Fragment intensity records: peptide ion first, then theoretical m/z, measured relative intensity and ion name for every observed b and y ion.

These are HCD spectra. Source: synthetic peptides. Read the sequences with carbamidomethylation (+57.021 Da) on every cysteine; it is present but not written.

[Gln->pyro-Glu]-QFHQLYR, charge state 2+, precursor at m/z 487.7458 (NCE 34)
    175.119 330 [y1]
    259.108 30 [b2]
    338.182 400 [y2]
    358.696 719 [y5++]
    396.167 529 [b3]
    432.230 50 [y6++]
    451.266 719 [y3]
    524.225 330 [b4]
    579.325 999 [y4]
    637.309 100 [b5]
    716.384 110 [y5]
    800.373 20 [b6]

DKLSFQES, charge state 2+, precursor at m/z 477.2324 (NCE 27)
    106.050 999 [y1]
    235.092 393 [y2]
    244.129 524 [b2]
    296.160 16 [b5++]
    357.213 508 [b3]
    360.190 377 [b6++]
    363.151 246 [y3]
    424.711 147 [b7++]
    444.245 491 [b4]
    510.219 147 [y4]
    591.314 622 [b5]
    710.336 115 [y6]
    719.372 786 [b6]
    848.415 459 [b7]

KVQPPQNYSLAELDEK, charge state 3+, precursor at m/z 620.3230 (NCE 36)
    147.113 200 [y1]
    228.171 70 [b2]
    275.671 10 [b5++]
    276.155 539 [y2]
    356.229 749 [b3]
    391.182 420 [y3]
    396.722 50 [b7++]
    409.219 70 [y7++]
    453.282 170 [b4]
    478.253 50 [b8++]
    504.266 470 [y4]
    550.335 100 [b5]
    633.309 410 [y5]
    678.393 290 [b6]
    703.844 20 [y12++]
    704.346 999 [y6]
    752.370 210 [y13++]
    792.436 440 [b7]
    817.430 440 [y7]
    904.462 679 [y8]
    955.500 60 [b8]
    1042.532 70 [b9]
    1067.526 80 [y9]
    1181.568 100 [y10]

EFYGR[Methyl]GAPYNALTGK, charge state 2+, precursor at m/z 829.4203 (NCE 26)
    147.113 140 [y1]
    204.134 719 [y2]
    305.182 999 [y3]
    418.266 150 [y4]
    489.303 120 [y5]
    585.272 320 [b10++]
    620.791 869 [b11++]
    677.333 110 [b12++]
    727.857 350 [b13++]
    764.899 330 [y14++]
    795.378 619 [b7]
    863.462 310 [y8]
    1055.495 110 [b9]
    1169.537 110 [b10]
    1240.575 470 [b11]
    1353.659 889 [b12]
    1454.706 589 [b13]
    1511.728 120 [b14]

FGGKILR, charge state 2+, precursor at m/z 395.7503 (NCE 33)
    175.119 330 [y1]
    205.097 140 [b2]
    262.119 30 [b3]
    265.195 60 [y4++]
    288.203 210 [y2]
    293.705 150 [y5++]
    322.216 519 [y6++]
    390.214 20 [b4]
    401.287 509 [y3]
    503.298 30 [b5]
    529.382 100 [y4]
    586.404 390 [y5]
    643.425 999 [y6]

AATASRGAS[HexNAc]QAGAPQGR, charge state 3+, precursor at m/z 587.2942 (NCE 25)
    143.081 240 [b2]
    229.130 250 [y4++]
    244.129 130 [b3]
    264.648 50 [y5++]
    328.677 30 [y7++]
    457.252 939 [y4]
    528.289 150 [y5]
    558.299 40 [b6]
    585.310 999 [y6]
    656.347 490 [y7]
    679.842 40 [y12++]
    686.358 130 [b8]
    723.358 200 [y13++]
    758.877 130 [y14++]
    784.406 80 [y8]
    809.401 350 [y15++]

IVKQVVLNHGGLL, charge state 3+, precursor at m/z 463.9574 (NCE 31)
    132.102 999 [y1]
    213.160 344 [b2]
    245.186 65 [y2]
    284.694 65 [b5++]
    334.229 16 [b6++]
    341.255 98 [b3]
    362.211 33 [y7++]
    469.313 311 [b4]
    496.288 246 [y5]
    516.322 82 [b9++]
    544.832 115 [b10++]
    568.382 491 [b5]
    573.343 720 [b11++]
    589.356 279 [y11++]
    610.331 311 [y6]
    629.885 164 [b12++]
    638.890 65 [y12++]
    667.450 131 [b6]
    723.415 590 [y7]
    780.534 16 [b7]
    822.483 147 [y8]
    894.577 16 [b8]
    921.552 65 [y9]
    1049.610 49 [y10]
    1145.679 16 [b11]

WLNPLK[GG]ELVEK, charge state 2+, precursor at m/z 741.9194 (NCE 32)
    147.113 110 [y1]
    276.155 120 [y2]
    300.171 410 [b2]
    375.224 80 [y3]
    414.214 190 [b3]
    486.790 20 [y7++]
    488.308 70 [y4]
    535.316 370 [y8++]
    592.338 190 [y9++]
    617.350 170 [y5]
    859.488 160 [y6]
    972.572 80 [y7]
    995.531 20 [b7]
    1069.625 999 [y8]
    1183.668 679 [y9]
    1207.683 20 [b9]
    1296.752 90 [y10]

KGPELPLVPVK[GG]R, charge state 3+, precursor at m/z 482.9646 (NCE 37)
    175.119 90 [y1]
    307.193 210 [y4++]
    311.682 20 [b6++]
    412.219 40 [b4]
    417.257 100 [y2]
    516.325 140 [y3]
    525.303 370 [b5]
    613.378 999 [y4]
    622.356 50 [b6]
    712.446 50 [y5]
    735.440 390 [b7]
    834.508 40 [b8]

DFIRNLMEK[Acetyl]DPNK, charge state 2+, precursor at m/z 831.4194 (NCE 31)
    147.113 70 [y1]
    261.156 110 [y2]
    263.103 40 [b2]
    358.208 739 [y3]
    473.235 70 [y4]
    532.288 40 [b4]
    643.341 60 [y5]
    646.331 30 [b5]
    700.372 10 [y11++]
    759.415 60 [b6]
    772.384 50 [y6]
    773.906 140 [y12++]
    890.455 100 [b7]
    903.424 40 [y7]
    1016.508 10 [y8]
    1019.498 160 [b8]
    1130.551 30 [y9]
    1189.603 220 [b9]
    1286.652 30 [y10]
    1304.630 999 [b10]
    1401.683 10 [b11]
    1515.726 40 [b12]

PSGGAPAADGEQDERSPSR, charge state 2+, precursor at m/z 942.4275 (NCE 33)
    175.119 166 [y1]
    299.135 83 [b4]
    359.204 166 [y3]
    370.172 416 [b5]
    446.236 166 [y4]
    580.768 999 [y10++]
    724.326 416 [b9]
    731.379 416 [y6]
    757.845 416 [y14++]
    821.874 83 [y16++]
    850.385 166 [y17++]
    893.901 166 [y18++]
    1153.476 250 [b13]
    1160.529 583 [y10]

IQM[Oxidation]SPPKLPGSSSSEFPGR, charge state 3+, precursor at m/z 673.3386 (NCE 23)
    242.150 410 [b2]
    329.193 90 [y3]
    389.185 120 [b3]
    390.188 40 [y7++]
    399.713 10 [b7++]
    456.255 60 [b8++]
    476.217 60 [b4]
    476.262 80 [y4]
    477.220 10 [y9++]
    504.781 30 [b9++]
    533.292 10 [b10++]
    554.257 440 [y11++]
    576.808 40 [b11++]
    605.304 90 [y5]
    610.799 50 [y12++]
    620.324 60 [b12++]
    663.840 90 [b13++]
    692.336 160 [y6]
    707.356 30 [b14++]
    723.373 50 [y14++]
    771.899 509 [y15++]
    779.368 100 [y7]
    798.418 40 [b7]
    815.415 450 [y16++]
    845.411 50 [b16++]
    866.400 70 [y8]
    888.933 999 [y17++]
    911.502 180 [b8]
    1010.454 40 [y10]
    1107.506 120 [y11]

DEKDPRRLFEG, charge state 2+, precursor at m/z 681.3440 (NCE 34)
    373.172 10 [b3]
    437.748 999 [y7++]
    449.230 10 [b7++]
    488.199 71 [b4]
    559.309 40 [y9++]
    621.336 20 [y5]
    623.831 131 [y10++]
    643.828 30 [b10++]
    874.489 61 [y7]